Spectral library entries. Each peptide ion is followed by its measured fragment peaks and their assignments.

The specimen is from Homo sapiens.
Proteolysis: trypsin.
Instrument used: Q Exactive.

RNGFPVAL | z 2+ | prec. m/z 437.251
[742.400,34] b7,
[714.404,49] a7,
[671.362,69] b6,
[643.367,100] a6,
[626.340,7],
[572.294,5] b5,
[475.242,58] b4,
[458.216,2] b4-NH3,
[447.247,8] a4,
[442.277,9],
[430.221,2],
[357.705,1],
[345.213,2],
[328.173,3] b3,
[320.124,1],
[286.650,3] b5 2+,
[238.124,2] b4 2+,
[224.127,2],
[203.139,6] y2,
[169.134,1],
[157.134,1],
[132.102,5] y1,
[120.081,2] Imm-F
Assignment confidence: 0.99

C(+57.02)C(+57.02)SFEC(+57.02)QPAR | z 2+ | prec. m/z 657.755
[994.442,100] y8,
[907.409,38] y7,
[771.437,25],
[760.341,26] y6,
[631.299,16] y5,
[597.357,7],
[408.102,3] b3,
[362.183,3],
[354.164,2],
[343.209,6] y3,
[321.069,3] b2,
[317.090,2],
[178.065,4],
[175.119,4] y1
Assignment confidence: 0.99

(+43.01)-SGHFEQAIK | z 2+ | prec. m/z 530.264
[800.332,77] b7,
[783.305,17] b7-NH3,
[757.325,63],
[739.318,9],
[735.404,100] y6,
[729.296,95] b6,
[716.404,70],
[712.272,18] b6-NH3,
[686.289,17],
[670.293,12],
[617.336,74],
[613.274,20],
[601.236,47] b5,
[588.333,25] y5,
[584.215,6],
[558.232,8],
[516.289,17],
[508.762,29],
[488.308,18],
[476.216,15] FEQA internal,
[472.195,14] b4,
[465.246,9] y8 2+,
[459.294,7] y4,
[455.168,2],
[444.199,3] a4,
[436.735,29] y7 2+,
[429.190,5],
[407.168,4],
[405.178,6] FEQ internal,
[402.247,6],
[371.233,3],
[344.146,3],
[343.648,3],
[331.234,5] y3,
[329.146,3] EQA internal,
[325.126,18] b3,
[311.136,1] EQA-H2O internal,
[308.099,4],
[297.131,12] a3,
[285.135,2] HF internal,
[282.119,8],
[280.104,2],
[272.124,8],
[271.184,9],
[264.109,2],
[260.197,13] y2,
[260.161,7],
[254.125,1],
[245.077,8],
[243.109,1],
[242.186,3] y2-H2O,
[240.098,1],
[227.067,3],
[226.164,1],
[215.140,2],
[195.088,3] GH internal,
[175.119,2],
[171.113,4],
[167.093,2] GH-CO internal,
[156.077,3],
[147.113,12] y1,
[147.077,4],
[130.087,8] y1-NH3,
[129.103,7] y1-H2O
Assignment confidence: 0.90